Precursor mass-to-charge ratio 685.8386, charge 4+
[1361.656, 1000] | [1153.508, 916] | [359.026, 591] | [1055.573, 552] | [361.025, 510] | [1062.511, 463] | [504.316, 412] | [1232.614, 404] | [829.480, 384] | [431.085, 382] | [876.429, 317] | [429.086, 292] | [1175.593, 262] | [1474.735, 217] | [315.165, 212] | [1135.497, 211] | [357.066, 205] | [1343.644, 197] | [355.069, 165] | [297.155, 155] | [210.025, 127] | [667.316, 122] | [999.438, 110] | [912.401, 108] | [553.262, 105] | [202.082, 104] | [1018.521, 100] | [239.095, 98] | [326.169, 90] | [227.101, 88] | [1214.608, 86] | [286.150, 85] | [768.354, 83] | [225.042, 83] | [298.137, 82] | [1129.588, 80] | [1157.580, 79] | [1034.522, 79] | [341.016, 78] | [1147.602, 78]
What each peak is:
553.26 y(4)
768.35 y(6)
912.40 y(8)
999.44 y(9)
1153.51 y(11)
286.15 b(2)
876.43 b(8)
1062.51 b(9)
1175.59 b(10)
1232.61 b(11)
1361.66 b(12)
1474.74 b(13)
1135.50 y(11)-H2O
1157.58 b(10)-H2O
1214.61 b(11)-H2O
1343.64 b(12)-H2O
1147.60 a(10)
202.08 internal GSG
Top hit: Q[Deamidated]RPGHGLEWIGEILPGSGSTNYNEK
Est. probability: 90%
Not ruled out: QR[Deamidated]PGHGLEWIGEILPGSGSTNYNEK, 5%
Too few site-determining ions to place the modification firmly.
Modified residues: deamidation on Q1 | Monoisotopic mass: 2739.3253 Da | Precursor error: +0.0 ppm | Share of listed intensity explained: 50% | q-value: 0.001 | Precursor neutral mass: 2739.325 Da | Order not fixed by the main ion series: Q1-R2, P3-E8, P15-G16, G18-S19, T20-N21, Y22-K25

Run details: Organism of origin: Mus musculus. Sample conditions: strain: C57BL/6J; material: testis; time: 8 weeks of age; extract: calmodulin immunoprecipitation eluate. The protein sample was treated with trypsin for digestion. Data were collected on Q Exactive HF. Charge deconvolution was applied to those fragments whose charge was readable.